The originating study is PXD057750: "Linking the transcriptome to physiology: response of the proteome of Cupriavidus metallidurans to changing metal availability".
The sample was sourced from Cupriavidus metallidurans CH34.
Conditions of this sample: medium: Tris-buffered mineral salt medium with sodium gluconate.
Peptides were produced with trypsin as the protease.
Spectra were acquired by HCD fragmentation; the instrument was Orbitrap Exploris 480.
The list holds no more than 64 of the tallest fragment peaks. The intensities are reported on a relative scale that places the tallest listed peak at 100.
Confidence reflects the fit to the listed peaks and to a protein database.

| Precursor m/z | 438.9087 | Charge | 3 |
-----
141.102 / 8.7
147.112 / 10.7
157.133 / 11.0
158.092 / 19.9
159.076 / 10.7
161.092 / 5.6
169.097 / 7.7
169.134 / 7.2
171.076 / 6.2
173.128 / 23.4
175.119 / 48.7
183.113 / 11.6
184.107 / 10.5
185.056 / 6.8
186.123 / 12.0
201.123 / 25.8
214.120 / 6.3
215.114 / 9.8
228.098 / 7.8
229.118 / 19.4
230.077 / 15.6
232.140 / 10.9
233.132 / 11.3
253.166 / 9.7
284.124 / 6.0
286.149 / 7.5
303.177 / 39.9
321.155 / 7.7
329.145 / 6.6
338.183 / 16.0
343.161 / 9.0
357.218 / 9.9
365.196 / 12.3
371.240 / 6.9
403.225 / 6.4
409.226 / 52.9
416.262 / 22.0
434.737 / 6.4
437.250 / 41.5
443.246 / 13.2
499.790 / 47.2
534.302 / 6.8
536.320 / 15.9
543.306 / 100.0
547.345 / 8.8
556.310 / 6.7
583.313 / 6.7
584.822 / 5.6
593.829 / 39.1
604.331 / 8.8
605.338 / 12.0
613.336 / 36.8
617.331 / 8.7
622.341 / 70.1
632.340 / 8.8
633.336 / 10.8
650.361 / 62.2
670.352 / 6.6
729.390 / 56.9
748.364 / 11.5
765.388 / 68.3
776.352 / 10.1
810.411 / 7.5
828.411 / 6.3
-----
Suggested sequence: AGTSLRPSEIAGR
Certainty: 99%
Close rivals: none
Mods: none
Molecular formula: C54H95N19O19
Error: -0.7 ppm
Cleavages seen: 11 of 12
Protein's organism: Cupriavidus metallidurans
Order not fixed by the main ion series: S8-E9
Annotated peaks: 175.119 is y_1+ | 232.140 is y_2+ | 303.177 is y_3+ | 416.262 is y_4+ | 632.340 is y_6+ | 729.390 is y_7+ | 365.196 is y_7++ | 443.246 is y_8++ | 499.790 is y_9++ | 543.306 is y_10++ | 593.829 is y_11++ | 622.341 is y_12++ | 158.092 is y_1-NH3+ | 215.114 is y_2-NH3+ | 286.149 is y_3-NH3+ | 434.737 is y_8-NH3++ | 534.302 is y_10-H2O++ | 584.822 is y_11-H2O++ | 613.336 is y_12-H2O++ | 159.076 is GT internal | 173.128 is SL-CO internal | 183.113 is SL-H2O internal | 201.123 is SL internal